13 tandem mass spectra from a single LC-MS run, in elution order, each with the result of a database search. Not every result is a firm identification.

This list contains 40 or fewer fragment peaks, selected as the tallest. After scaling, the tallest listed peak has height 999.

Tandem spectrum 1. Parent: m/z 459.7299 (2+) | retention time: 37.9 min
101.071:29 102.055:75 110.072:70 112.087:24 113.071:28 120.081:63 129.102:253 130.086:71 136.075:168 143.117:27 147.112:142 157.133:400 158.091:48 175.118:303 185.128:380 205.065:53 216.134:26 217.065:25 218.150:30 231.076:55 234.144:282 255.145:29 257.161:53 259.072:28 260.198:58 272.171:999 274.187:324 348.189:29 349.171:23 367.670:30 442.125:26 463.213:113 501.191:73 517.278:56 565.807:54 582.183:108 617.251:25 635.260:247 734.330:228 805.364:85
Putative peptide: LAVGDNN[+0.9840]SK (85%) / LAVGDN[+0.9840]NSK (15%)
The site of the modification is ambiguous.
Protein match: Ras GTPase-activating-like protein IQGAP1 (IQGAP1, P46940)
Peaks accounted for for the first candidate:
129.102  y1-H2O
130.086  y1-NH3
147.112  y1
157.133  a2
185.128  b2
216.134  y2-H2O
234.144  y2
349.171  y3
367.670  y7++
463.213  y4
617.251  y6-H2O
635.260  y6
734.330  y7
805.364  y8

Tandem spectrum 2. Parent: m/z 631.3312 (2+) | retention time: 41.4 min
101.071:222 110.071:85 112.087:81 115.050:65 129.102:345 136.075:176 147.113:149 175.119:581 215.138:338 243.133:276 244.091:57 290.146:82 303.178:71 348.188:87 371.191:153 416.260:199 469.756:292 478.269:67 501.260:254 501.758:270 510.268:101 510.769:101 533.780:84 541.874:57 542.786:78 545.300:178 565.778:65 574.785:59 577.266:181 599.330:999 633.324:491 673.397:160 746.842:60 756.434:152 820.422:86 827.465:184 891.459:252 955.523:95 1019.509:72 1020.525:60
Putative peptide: LEQAM[+15.9949]KEIQR (99%)
Protein match: Nucleoprotein TPR (TPR, P12270)
Peaks accounted for:
101.071  Imm-Q
112.087  Imm-R-NH3
175.119  y1
215.138  a2
243.133  b2
303.178  y2
371.191  b3
416.260  y3
478.269  y8-CH4SO++
501.260  y8-H2O++
501.758  y8-NH3++
510.268  y8++
510.769  y8++ 13C
542.786  y9-CH4SO++
545.300  y4
565.778  y9-H2O++
574.785  y9++
599.330  precursor-CH4SO++
673.397  y5
756.434  y6-CH4SO
820.422  y6
827.465  y7-CH4SO
891.459  y7
955.523  y8-CH4SO

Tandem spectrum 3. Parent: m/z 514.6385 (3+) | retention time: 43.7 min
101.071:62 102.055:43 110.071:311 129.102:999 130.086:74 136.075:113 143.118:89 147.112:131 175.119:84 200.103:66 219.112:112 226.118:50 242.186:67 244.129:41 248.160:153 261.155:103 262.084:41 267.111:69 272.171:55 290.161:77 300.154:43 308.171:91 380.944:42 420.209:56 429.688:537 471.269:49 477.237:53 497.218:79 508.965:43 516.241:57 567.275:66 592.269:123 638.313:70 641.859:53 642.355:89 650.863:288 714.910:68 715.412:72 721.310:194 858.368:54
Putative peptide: LKAQQDKLDKINK (90%)
Protein match: Structural maintenance of chromosomes protein 4 (SMC4, Q9NTJ3)
Peaks accounted for:
101.071  Imm-Q
129.102  y1-H2O
130.086  y1-NH3
147.112  y1
242.186  b2
244.129  y2-NH3
261.155  y2
508.965  precursor-NH3+++
641.859  y11-H2O++
642.355  y11-NH3++
650.863  y11++
714.910  y12++
715.412  y12++ 13C

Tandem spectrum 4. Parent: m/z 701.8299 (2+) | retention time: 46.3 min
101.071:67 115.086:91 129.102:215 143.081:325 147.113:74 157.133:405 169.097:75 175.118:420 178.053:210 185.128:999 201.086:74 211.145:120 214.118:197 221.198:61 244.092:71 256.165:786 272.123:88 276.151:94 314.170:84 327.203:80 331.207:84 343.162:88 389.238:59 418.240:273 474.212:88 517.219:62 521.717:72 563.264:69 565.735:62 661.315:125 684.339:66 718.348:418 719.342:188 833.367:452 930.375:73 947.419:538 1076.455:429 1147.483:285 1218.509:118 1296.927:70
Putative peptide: IAAAENN[+0.9840]GNESGVR (98%)
Protein match: Interferon-induced helicase C domain-containing protein 1 (IFIH1, Q9BYX4)
Peaks accounted for:
115.086  AA-CO internal
143.081  AA internal
157.133  a2
175.118  y1
185.128  b2
201.086  AE internal
214.118  AAA internal
244.092  EN internal
256.165  b3
272.123  AAE internal
327.203  b4
331.207  y3
343.162  AAAE internal
418.240  y4
474.212  y9++
565.735  y11-NH3++
661.315  y6
718.348  y7
833.367  y8
930.375  y9-NH3
947.419  y9
1076.455  y10
1147.483  y11

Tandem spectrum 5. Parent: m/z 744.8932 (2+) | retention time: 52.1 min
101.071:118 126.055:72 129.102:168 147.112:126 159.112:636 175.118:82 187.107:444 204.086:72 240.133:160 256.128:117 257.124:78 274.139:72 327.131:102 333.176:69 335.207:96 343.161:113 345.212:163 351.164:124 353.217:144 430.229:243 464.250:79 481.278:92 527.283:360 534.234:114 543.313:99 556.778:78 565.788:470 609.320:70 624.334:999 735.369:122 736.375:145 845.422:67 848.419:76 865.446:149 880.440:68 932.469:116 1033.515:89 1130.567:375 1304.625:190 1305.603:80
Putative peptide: [-17.0265]-QKIQQQQPPPGEK (99%)
Protein match: Valine--tRNA ligase (VARS1, P26640)
Peaks accounted for:
101.071  Imm-Q
129.102  y1-H2O
147.112  y1
240.133  b2
257.124  QQ internal
333.176  y3
335.207  b3-H2O
353.217  b3
430.229  y4
464.250  b4-NH3
481.278  b4
527.283  y5
624.334  y6
735.369  y7-NH3
736.375  precursor-NH3++
848.419  b7-NH3
865.446  b7

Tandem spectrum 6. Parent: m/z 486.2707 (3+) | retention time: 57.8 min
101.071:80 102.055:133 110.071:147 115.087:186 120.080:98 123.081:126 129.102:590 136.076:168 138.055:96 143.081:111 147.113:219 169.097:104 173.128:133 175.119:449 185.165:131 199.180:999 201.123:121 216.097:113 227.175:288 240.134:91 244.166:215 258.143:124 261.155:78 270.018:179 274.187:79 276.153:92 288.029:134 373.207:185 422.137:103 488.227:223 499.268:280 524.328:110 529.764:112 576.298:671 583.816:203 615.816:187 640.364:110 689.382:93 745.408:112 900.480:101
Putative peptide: LLSQTM[+15.9949]KDHLVR (90%)
Protein match: Lipopolysaccharide-responsive and beige-like anchor protein (LRBA, P50851)
Peaks accounted for:
101.071  Imm-Q
110.071  Imm-H
175.119  y1
199.180  a2
227.175  b2
274.187  y2
499.268  y8-H2O++
524.328  y4
583.816  y10-CH4SO++
615.816  y10++

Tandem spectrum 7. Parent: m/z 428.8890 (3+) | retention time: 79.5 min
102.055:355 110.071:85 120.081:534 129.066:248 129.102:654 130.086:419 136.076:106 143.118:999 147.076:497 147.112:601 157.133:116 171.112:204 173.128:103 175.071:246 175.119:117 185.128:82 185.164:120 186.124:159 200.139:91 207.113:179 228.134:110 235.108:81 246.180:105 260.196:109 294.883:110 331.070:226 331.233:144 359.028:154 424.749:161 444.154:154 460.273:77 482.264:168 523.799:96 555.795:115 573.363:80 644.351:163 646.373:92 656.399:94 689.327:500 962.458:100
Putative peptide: SSFDKM[+15.9949]IEAIK (99%)
Protein match: FACT complex subunit SPT16 (SUPT16H, Q9Y5B9)
Peaks accounted for:
102.055  Imm-E
120.081  Imm-F
129.102  y1-H2O
130.086  y1-NH3
147.076  a2
147.112  y1
175.071  b2
260.196  y2
331.233  y3
424.749  y7++
460.273  y4
482.264  y8++
523.799  y9-CH4SO++
555.795  y9++
573.363  y5
656.399  y6-CH4SO

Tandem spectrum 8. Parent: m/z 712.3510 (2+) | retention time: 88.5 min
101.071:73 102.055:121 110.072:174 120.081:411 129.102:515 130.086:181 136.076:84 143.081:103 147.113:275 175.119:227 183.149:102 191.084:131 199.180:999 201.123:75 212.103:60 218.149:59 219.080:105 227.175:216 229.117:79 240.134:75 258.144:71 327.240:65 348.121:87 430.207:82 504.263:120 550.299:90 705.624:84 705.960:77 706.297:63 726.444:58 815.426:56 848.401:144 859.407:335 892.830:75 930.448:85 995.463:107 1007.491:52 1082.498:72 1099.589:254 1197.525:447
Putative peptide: IIN[+0.9840]SFTQDDIEK (99%)
Protein match: Leptin receptor (LEPR, P48357)
Peaks accounted for:
101.071  Imm-Q
102.055  Imm-E
120.081  Imm-F
129.102  y1-H2O
130.086  y1-NH3
147.113  y1
199.180  a2
201.123  IN[+0.9840]-CO internal
227.175  b2
229.117  IN[+0.9840] internal
258.144  y2-H2O
504.263  y4
848.401  y7
995.463  y8
1082.498  y9
1197.525  y10

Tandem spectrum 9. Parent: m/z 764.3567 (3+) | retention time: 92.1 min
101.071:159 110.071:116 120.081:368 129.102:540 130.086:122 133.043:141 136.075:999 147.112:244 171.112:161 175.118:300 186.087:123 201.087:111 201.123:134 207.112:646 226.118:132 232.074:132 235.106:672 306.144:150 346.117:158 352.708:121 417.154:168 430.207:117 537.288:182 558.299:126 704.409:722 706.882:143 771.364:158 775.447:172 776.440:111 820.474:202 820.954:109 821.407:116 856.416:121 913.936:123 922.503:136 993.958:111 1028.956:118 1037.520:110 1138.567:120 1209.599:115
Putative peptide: YAAC[+57.0215]NAVGQM[+15.9949]ATDFAPGFQKK (90%)
Protein match: Importin-5 (IPO5, O00410)
Peaks accounted for:
101.071  Imm-Q
120.081  Imm-F
129.102  y1-H2O
130.086  y1-NH3
133.043  Imm-C(cam)
136.075  Imm-Y
147.112  y1
171.112  AV internal
186.087  NA internal
207.112  a2
226.118  APG internal
232.074  AC[+57.0215] internal
235.106  b2
306.144  b3
346.117  AC[+57.0215]N internal
352.708  y6++
417.154  AAC[+57.0215]N internal
430.207  PGFQ internal
558.299  PGFQK internal
704.409  y6
771.364  y14++
775.447  y7
856.416  y16++
922.503  y8
1138.567  y10

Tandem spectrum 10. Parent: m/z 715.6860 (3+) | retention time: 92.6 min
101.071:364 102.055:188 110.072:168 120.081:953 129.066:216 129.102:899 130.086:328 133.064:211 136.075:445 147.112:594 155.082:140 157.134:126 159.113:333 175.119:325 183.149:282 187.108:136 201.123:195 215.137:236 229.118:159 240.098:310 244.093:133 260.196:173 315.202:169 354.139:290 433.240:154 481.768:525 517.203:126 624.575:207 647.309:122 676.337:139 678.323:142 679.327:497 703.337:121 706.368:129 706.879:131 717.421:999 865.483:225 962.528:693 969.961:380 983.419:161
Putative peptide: QQNYQQASSFPPHEELLK via the M+1 peak (60%) / other (40%)
Peaks accounted for:
101.071  a1
102.055  Imm-E
110.072  Imm-H
120.081  Imm-F
129.102  y1-H2O
130.086  y1-NH3
136.075  Imm-Y
147.112  y1
240.098  b2-NH3
260.196  y2
354.139  b3-NH3
433.240  y7++
481.768  y8++
517.203  b4-NH3
703.337  PPHEEL internal
865.483  y7
962.528  y8

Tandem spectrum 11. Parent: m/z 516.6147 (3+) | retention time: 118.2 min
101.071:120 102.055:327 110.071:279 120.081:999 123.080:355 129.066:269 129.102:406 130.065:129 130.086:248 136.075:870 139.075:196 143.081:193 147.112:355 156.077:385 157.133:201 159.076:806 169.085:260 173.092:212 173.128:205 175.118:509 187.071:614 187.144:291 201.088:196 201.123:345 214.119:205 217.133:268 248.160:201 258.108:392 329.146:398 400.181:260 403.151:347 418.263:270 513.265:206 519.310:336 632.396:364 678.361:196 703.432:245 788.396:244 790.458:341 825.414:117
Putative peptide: DAAAALSSASALTGLTK (99%)
Protein match: Integrator complex subunit 1 (INTS1, Q8N201)
Peaks accounted for:
129.102  y1-H2O
130.086  y1-NH3
143.081  AA internal
147.112  y1
159.076  a2
187.071  b2
201.123  y4-NH3++
214.119  AAA internal
248.160  y2
258.108  b3
329.146  b4
400.181  b5
418.263  y4
513.265  b6
519.310  y5
632.396  y6
703.432  y7
790.458  y8

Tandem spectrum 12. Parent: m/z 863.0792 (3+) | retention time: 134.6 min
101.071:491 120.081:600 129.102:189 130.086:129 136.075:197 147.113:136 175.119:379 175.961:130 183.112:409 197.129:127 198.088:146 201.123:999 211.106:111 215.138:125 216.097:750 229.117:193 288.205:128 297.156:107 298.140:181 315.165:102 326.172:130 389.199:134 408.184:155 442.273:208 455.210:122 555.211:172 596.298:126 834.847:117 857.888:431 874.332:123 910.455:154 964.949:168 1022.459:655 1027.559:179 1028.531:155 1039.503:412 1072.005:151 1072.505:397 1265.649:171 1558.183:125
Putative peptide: EVSQVDTIC[+57.0215]EC[+57.0215]LLEHEEQVLR via the M+1 peak (90%)
Protein match: Nuclear pore complex protein Nup133 (NUP133, Q8WUM0)
Peaks accounted for:
101.071  Imm-Q
175.119  y1
201.123  a2
211.106  b2-H2O
229.117  b2
288.205  y2
298.140  b3-H2O
315.165  VSQ internal
857.888  y13++
910.455  y7
964.949  y15++
1022.459  y16++
1039.503  y8
1072.005  y17++
1072.505  y17++ 13C
1265.649  y10

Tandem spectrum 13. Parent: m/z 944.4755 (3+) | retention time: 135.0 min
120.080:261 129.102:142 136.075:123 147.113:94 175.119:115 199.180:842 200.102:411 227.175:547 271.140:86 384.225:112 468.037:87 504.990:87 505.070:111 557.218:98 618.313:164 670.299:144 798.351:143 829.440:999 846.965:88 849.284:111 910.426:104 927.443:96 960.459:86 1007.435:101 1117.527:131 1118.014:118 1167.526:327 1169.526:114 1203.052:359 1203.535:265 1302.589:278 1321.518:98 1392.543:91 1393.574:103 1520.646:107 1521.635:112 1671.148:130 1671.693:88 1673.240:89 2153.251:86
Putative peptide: ILAQATSDLVNAIKADAEGESDLEN[+0.9840]SR (45%) / ILAQATSDLVN[+0.9840]AIKADAEGESDLENSR (10%) / ILAQATSDLVNAIKADAEGESDLENSR via the M+1 peak (5%) / other (40%)
Peaks accounted for for the first candidate:
175.119  y1
199.180  a2
227.175  b2
271.140  AQA internal
384.225  LAQA internal
910.426  y17++
1007.435  y9
1117.527  y21++
1393.574  y13

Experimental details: Biological source: Homo sapiens. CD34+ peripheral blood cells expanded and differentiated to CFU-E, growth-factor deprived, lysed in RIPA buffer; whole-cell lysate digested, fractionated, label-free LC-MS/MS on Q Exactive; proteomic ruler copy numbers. Experimental condition: strain: primary erythroid progenitor (CFU-E) cells; material: whole cell lysate; clinical group: healthy donor; treatment: unstimulated, growth factor deprived; method: label-free LC-MS/MS, Q Exactive. Protease for the digest: trypsin. Fragmentation mode: HCD.